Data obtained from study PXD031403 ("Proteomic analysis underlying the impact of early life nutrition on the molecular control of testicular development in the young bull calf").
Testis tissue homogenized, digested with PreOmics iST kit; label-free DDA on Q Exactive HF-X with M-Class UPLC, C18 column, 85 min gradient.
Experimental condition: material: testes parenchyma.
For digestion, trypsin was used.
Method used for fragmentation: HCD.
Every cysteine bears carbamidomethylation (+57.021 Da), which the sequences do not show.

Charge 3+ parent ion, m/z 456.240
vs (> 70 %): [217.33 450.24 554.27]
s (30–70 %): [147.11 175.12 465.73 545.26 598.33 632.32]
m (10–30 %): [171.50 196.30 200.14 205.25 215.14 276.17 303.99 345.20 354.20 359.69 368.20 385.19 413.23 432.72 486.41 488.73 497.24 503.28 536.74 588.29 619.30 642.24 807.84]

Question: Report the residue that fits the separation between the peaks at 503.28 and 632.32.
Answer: The spacing of 129.04 matches glutamate (E), whose residue mass is 129.04.

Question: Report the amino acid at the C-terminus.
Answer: Lysine, written K.

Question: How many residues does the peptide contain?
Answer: It contains 11 residues.

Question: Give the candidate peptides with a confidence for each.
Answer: ELRAQHEENIK, firm

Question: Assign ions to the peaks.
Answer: b9^2+ at 554.27 | precursor-H2O^3+ at 450.24 | y1 at 147.11 | y5 at 632.32 | b5 at 598.33 | b9-H2O^2+ at 545.26 | b6^2+ at 368.20 | b8^2+ at 497.24 | y6^2+ at 385.19 | y4 at 503.28 | y10^3+ at 413.23 | b7^2+ at 432.72 | b8-NH3^2+ at 488.73 | b6-NH3^2+ at 359.69 | a2 at 215.14